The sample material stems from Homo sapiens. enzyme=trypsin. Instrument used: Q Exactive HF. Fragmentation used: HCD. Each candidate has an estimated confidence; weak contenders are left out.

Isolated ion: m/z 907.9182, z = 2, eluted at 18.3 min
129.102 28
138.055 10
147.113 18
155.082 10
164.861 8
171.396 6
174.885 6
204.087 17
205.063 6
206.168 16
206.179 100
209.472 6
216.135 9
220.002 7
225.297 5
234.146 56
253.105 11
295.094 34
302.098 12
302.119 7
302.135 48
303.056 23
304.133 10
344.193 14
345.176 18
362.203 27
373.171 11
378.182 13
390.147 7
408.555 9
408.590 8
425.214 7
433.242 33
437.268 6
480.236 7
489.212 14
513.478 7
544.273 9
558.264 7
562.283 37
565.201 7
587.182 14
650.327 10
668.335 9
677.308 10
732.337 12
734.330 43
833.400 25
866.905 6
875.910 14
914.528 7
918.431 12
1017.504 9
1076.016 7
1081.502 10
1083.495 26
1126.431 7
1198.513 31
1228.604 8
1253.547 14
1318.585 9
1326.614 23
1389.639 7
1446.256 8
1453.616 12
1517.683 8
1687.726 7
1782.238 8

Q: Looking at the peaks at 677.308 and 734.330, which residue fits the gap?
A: A residue mass of 57.021, that of glycine (G), matches the observed gap of 57.022.

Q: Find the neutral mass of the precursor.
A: The neutral mass is 1813.822 Da, from (m/z − 1.00728) × 2.

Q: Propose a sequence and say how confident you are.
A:
- VGM(+15.99)GQKDSYVGDEAQSK [near certain]

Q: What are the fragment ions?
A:
147.11 y1
234.15 y2
362.20 y3
433.24 y4
562.28 y5
677.31 y6
734.33 y7
833.40 y8
1083.50 y10
1198.51 y11
1326.61 y12
304.13 b3
489.21 b5
732.34 b7
1081.50 b10
1253.55 b12
1453.62 b14
216.14 y2-H2O
344.19 y3-H2O
345.18 y3-NH3
544.27 y5-H2O
425.21 b5-CH4SO
668.34 b7-CH4SO
918.43 b9-CH4SO
1017.50 b10-CH4SO
1318.59 b13-CH4SO
1517.68 b15-CH4SO
129.10 a2
875.91 p-CH4SO^2+
205.06 int(GM(+15.99))
302.10 int(GDE)
390.15 int(GM(+15.99)GQ)